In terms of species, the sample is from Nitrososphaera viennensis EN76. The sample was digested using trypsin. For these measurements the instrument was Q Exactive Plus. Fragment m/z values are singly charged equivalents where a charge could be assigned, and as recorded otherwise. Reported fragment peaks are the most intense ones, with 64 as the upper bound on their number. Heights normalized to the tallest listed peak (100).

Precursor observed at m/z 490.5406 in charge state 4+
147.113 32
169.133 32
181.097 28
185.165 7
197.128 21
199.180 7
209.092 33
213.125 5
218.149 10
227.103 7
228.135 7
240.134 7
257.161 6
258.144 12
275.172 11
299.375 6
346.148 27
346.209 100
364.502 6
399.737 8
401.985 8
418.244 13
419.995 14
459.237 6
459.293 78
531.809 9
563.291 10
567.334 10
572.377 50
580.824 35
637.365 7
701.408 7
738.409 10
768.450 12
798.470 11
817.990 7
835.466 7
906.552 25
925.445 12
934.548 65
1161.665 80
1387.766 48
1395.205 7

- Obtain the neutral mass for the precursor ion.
  It comes to 1958.133 Da, via (m/z − 1.00728) × 4.

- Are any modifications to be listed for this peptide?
  Modifications to report: none.

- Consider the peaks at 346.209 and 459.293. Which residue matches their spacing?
  The interval measures 113.084 and matches leucine or isoleucine (L/I), residue mass 113.084.

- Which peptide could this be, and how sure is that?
  1) AGVPVAKRPGEVPELLAQK (99%)

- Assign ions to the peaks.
  y_3 346.209, b_12 1161.665, y_4 459.293, y_5 572.377, b_14 1387.766, internal-PE-H2O 209.092, internal-VP-CO 169.133, y_1 147.113, internal-VP 197.128, y_2-NH3 258.144, y_14^2 768.450, y_2 275.172, y_7 798.470, b_11^2 531.809, y_7^2 399.737, internal-PE 227.103, y_6 701.408, b_3 228.135, y_15^2 817.990, y_2-H2O 257.161